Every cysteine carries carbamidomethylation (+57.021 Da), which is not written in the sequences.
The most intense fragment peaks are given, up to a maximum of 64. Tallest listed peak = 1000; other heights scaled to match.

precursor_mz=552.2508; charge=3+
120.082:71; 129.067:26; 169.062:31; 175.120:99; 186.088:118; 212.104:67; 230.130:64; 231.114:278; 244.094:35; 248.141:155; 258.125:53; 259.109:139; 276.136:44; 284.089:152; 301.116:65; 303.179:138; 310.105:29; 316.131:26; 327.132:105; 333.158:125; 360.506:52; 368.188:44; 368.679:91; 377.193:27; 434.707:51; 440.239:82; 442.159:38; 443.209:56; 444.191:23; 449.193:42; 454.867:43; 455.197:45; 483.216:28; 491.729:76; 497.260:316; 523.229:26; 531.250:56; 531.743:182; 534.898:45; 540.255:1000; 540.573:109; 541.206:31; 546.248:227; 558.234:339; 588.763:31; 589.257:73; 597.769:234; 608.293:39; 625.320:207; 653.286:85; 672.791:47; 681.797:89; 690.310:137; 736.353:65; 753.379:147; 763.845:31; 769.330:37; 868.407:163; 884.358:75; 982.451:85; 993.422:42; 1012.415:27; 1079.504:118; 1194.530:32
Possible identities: {"QFGQDPNDQQGHQR": "99%"}
Molecular formula: C67H99N25O25
Bonds covered: 13 of 13
Protein: Probable periplasmic serine endoprotease DegP-like (degPch2, Q2KAN8)
Neutral mass: 1653.731 Da
Stretches of unproven order: none
Explained peaks:
  120.082 immonium F
  175.120 y1
  186.088 GQ internal
  212.104 PN internal
  244.094 QD internal
  248.141 a2
  258.125 b2-H2O
  259.109 b2-NH3
  276.136 b2
  301.116 GQD internal
  303.179 y2
  316.131 b3-NH3
  327.132 DPN internal
  333.158 b3
  368.679 y6-NH3^2
  377.193 y6^2
  434.707 y7^2
  440.239 y3
  442.159 DPND internal
  443.209 b4-H2O
  444.191 b4-NH3
  483.216 y8-NH3^2
  491.729 y8^2
  497.260 y4
  531.250 y9-H2O^2
  531.743 y9-NH3^2
  540.255 y9^2
  546.248 p-H2O^3
  558.234 b5-H2O
  588.763 y10-H2O^2
  589.257 y10-NH3^2
  597.769 y10^2
  608.293 y5-NH3
  625.320 y5
  653.286 y11-NH3^2
  681.797 y12-NH3^2
  690.310 y12^2
  736.353 y6-NH3
  753.379 y6
  763.845 y13^2
  769.330 b7-H2O
  868.407 y7
  884.358 b8-H2O
  982.451 y8
  1012.415 b9-H2O
  1079.504 y9
  1194.530 y10

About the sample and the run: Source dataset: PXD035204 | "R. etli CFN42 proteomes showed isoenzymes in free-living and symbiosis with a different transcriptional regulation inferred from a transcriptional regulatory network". This one is from Rhizobium etli CFN 42. The proteins underwent trypsin digestion. Run on LTQ, fragmented with HCD.